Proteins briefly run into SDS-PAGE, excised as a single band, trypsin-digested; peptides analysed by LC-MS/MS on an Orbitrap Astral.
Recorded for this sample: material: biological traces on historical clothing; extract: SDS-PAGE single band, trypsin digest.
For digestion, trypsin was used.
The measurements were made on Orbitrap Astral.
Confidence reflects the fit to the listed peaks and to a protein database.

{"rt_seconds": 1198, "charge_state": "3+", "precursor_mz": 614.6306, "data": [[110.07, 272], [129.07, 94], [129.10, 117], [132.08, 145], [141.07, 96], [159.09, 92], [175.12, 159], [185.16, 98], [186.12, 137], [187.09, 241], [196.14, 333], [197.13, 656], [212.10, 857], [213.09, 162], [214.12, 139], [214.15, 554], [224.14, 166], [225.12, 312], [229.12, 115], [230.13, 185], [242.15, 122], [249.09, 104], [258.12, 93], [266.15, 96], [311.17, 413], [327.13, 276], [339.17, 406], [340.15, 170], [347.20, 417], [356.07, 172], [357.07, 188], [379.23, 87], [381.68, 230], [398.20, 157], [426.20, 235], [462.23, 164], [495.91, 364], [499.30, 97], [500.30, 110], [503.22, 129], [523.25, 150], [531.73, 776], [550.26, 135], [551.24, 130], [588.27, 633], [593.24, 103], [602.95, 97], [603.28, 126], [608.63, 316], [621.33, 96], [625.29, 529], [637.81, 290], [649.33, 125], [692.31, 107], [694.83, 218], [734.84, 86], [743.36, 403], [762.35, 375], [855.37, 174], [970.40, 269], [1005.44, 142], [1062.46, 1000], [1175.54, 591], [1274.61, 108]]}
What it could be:
1. QLDPNVIGNEHYDTAR: moderate, 80%
2. QLDPNVIGQDHYDTAR: very weak, 20%
Another sequence also explains some of the peaks.
Precursor neutral mass: 1840.870 Da
Fragment assignments, assuming the first: y1 (175.12); y3 (347.20); y4 (462.23); y5 (625.29); y6 (762.35); y6^2 (381.68); y8 (1005.44); y8^2 (503.22); y9 (1062.46); y9^2 (531.73); y10 (1175.54); y10^2 (588.27); y11 (1274.61); y11^2 (637.81); y12^2 (694.83); y13^2 (743.36); y13^3 (495.91); b2 (242.15); y13-17^2 (734.84); b2-18 (224.14); b2-17 (225.12); b3-18 (339.17); b3-17 (340.15); b5-18 (550.26); b5-17 (551.24); b6-18 (649.33); a2 (214.15); precursor-18^3 (608.63); int(NV-28) (186.12); int(PN) (212.10); int(DP) (213.09); int(NV) (214.12); int(LD) (229.12); int(PNV) (311.17); int(DPN) (327.13); int(DPNV) (426.20); immonium H (110.07)
Probably co-isolated: AWDYVDDTDK, charge 2, m/z 614.26; its peaks: b2 (258.12); y5 (593.24); y6 (692.31); y7 (855.37); y8 (970.40)